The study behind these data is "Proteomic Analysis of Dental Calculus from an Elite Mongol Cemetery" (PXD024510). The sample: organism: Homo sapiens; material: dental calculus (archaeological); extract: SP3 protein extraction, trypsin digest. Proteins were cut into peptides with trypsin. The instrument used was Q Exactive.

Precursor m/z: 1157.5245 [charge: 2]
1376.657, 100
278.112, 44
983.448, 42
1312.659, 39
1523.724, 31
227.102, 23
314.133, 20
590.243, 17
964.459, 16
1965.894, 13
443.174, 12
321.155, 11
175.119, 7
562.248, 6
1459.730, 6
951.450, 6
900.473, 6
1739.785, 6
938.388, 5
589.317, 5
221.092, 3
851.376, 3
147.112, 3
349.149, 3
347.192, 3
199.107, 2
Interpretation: GYGAPESEFPSEVLM[Oxidation]DELAEK [99%]
Elemental formula: C101H152N22O38S; Theoretical neutral mass: 2313.0359 Da; Bonds covered: 11 of 20; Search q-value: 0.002; Residues the ladder does not order: G1-Y2, P5-E6, S7-E8, P10-V13, M15-D16, E17-L18, A19-E20
Matched peaks: 147.112: y1 | 199.107: internal-PE-CO | 221.092: b2 | 227.102: internal-PE | 278.112: b3 | 314.133: internal-PES | 321.155: a4 | 347.192: y3 | 349.149: b4 | 443.174: internal-PESE | 589.317: y5 | 590.243: internal-PESEF | 851.376: y7 | 938.388: b9 | 951.450: y17-CH4SO^2 | 964.459: y8 | 983.448: y17^2 | 1312.659: y12-CH4SO | 1376.657: y12 | 1459.730: y13-CH4SO | 1523.724: y13 | 1739.785: y15 | 1965.894: y17